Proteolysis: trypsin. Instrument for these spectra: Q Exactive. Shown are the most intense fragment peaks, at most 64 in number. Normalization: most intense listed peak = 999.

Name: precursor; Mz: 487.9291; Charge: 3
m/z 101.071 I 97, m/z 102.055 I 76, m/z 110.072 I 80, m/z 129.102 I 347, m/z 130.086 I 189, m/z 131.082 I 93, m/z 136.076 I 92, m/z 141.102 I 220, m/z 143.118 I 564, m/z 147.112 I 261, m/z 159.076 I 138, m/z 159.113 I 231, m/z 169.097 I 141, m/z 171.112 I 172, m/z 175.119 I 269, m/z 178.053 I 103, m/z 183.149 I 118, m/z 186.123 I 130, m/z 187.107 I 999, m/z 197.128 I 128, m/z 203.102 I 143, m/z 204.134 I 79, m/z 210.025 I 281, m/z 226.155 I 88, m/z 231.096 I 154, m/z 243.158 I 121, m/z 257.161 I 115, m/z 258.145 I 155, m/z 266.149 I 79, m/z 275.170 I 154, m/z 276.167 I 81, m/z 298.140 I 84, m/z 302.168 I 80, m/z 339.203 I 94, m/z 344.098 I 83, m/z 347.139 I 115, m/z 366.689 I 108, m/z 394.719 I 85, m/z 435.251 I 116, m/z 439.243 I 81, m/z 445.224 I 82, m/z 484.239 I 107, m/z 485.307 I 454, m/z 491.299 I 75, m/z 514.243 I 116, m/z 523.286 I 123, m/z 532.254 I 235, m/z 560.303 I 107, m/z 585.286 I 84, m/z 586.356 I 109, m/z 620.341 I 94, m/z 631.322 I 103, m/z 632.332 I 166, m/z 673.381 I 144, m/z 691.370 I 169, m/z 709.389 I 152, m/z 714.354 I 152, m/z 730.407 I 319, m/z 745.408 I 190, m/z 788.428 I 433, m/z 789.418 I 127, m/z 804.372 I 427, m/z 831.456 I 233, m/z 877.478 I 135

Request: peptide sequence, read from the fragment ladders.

Neutral precursor mass: 1460.765 Da, from m/z 487.9291 at charge 3+.

Reading the y ions from the C-terminus, with water plus a proton (19.018) as the start:
y1 147.112: +128.094 = K
y2 275.170: +128.058 = Q
y4 485.307: +210.137 = a gap that may be L/I + P (this step gives no order)
y5 586.356: +101.049 = T
y6 673.381: +87.025 = S
y7 730.407: +57.026 = G
y8 831.456: +101.049 = T
From: last y ion; to: whole peptide (MH+); difference: 630.32 = a gap (residues unknown)

Series: b; read from: N-terminus; start: a proton (1.007):
b1 186.123: +185.116 = K with the terminal +57.02
b3 445.224: +259.101 = a gap that may be C(+57.02) + V, or M + Q (this step gives no order)
b4 532.254: +87.030 = S
b5 631.322: +99.068 = V

What the steps support is [Carbamidomethyl]-K[gap 259.101]SVTGST[gap 210.137]QK; they leave the rest open.

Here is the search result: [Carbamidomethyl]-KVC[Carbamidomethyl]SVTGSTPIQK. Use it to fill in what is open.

VC[Carbamidomethyl] accounts for the 259.101 gap (calc. 259.099).
PI accounts for the 210.137 gap (calc. 210.137).
Calculated mass 1460.766 Da; observed 1460.765 Da.

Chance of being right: 0.85
Fragment annotation: 147.112 (y1), 275.170 (y2), 485.307 (y4), 243.158 (y4^2+), 586.356 (y5), 673.381 (y6), 730.407 (y7), 831.456 (y8), 186.123 (b1), 445.224 (b3), 532.254 (b4), 631.322 (b5), 366.689 (b6^2+), 129.102 (y1-H2O), 130.086 (y1-NH3), 257.161 (y2-H2O), 258.145 (y2-NH3), 514.243 (b4-H2O), 714.354 (b6-H2O), 339.203 (int PIQ), 347.139 (int VC[Carbamidomethyl]S), 101.071 (imm(Q))